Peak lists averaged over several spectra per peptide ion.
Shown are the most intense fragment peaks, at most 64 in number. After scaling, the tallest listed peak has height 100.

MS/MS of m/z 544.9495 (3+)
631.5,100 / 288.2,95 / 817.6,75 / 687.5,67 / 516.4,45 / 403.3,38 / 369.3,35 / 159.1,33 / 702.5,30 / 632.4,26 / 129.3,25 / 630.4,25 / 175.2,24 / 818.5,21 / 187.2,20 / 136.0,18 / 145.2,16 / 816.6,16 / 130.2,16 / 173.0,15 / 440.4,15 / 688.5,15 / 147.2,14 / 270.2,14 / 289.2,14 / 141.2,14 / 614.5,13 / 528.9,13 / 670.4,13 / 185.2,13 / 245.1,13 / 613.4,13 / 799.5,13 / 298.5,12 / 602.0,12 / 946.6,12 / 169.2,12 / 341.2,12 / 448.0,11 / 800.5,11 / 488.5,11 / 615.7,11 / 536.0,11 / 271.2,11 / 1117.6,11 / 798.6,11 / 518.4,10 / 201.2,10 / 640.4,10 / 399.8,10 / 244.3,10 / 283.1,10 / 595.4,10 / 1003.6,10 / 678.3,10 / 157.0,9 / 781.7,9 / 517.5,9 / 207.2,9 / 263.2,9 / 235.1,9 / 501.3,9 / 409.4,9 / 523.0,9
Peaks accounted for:
y1 +R	175.2
y2 +I	288.2
y3 +D	403.3
y5 +NL	630.4
y6 +G	687.5
y7 +E	816.6
b3 +RLV	369.3
b3^2+	185.2
b5 +FD	631.5
b6 +A	702.5
b7 +D	817.6
b7^2+	409.4
b8 +E	946.6
b9 +G	1003.6
y6-17	670.4
b2 or y2-18	270.2
y4 or b4	516.4
b5-18 or y5-17	613.4
b7-18 or y7-17	799.5
y10 or b10	1117.6
b5 M+1	632.4
y6 M+1	688.5
b7 M+1	818.5
Likeliest peptide: RLVFDADEGNLDIR [99%]
PTMs: none
Intensity explained: 58%

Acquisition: Organism(s): Zea mays. These are HCD spectra. Fragment masses are of low resolution, good to about 0.5 m/z.